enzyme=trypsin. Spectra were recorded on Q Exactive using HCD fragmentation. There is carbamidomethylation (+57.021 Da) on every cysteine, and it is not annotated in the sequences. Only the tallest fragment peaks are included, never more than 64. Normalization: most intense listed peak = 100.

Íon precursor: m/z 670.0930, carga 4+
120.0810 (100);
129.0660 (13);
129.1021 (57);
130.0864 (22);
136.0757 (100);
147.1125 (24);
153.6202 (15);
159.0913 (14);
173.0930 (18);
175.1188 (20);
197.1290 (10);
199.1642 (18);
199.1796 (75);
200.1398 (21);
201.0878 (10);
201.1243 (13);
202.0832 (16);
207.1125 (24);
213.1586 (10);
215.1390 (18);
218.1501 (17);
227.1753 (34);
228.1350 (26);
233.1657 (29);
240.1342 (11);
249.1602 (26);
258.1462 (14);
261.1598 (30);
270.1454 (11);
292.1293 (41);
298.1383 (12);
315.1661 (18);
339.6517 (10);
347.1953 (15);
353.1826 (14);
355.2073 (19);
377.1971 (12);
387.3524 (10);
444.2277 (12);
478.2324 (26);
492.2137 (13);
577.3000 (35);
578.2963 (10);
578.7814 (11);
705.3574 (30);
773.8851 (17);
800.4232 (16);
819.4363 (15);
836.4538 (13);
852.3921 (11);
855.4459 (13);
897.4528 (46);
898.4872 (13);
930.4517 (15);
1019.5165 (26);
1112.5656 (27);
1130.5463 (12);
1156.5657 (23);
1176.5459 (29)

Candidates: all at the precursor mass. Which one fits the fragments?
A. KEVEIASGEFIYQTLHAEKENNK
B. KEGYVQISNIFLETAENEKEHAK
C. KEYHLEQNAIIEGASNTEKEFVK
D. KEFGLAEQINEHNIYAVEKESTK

Answer: B (KEGYVQISNIFLETAENEKEHAK).

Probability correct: 99%
Ions assigned: {"120.0810": "immonium F", "129.1021": "y1-H2O", "130.0864": "y1-NH3", "136.0757": "immonium Y", "147.1125": "y1", "173.0930": "internal TA", "200.1398": "y2-H2O", "201.0878": "internal AE", "201.1243": "y2-NH3", "202.0832": "internal SN", "218.1501": "y2", "228.1350": "internal VQ", "233.1657": "internal IF-CO", "240.1342": "b2-H2O", "258.1462": "b2", "261.1598": "internal IF", "298.1383": "b3-NH3", "315.1661": "b3", "353.1826": "b6++", "355.2073": "y3", "444.2277": "b8-H2O++", "478.2324": "b4", "577.3000": "b5", "578.7814": "y10++", "705.3574": "b6", "800.4232": "b7-H2O", "855.4459": "y7", "930.4517": "y16++", "1019.5165": "b9", "1156.5657": "y10"}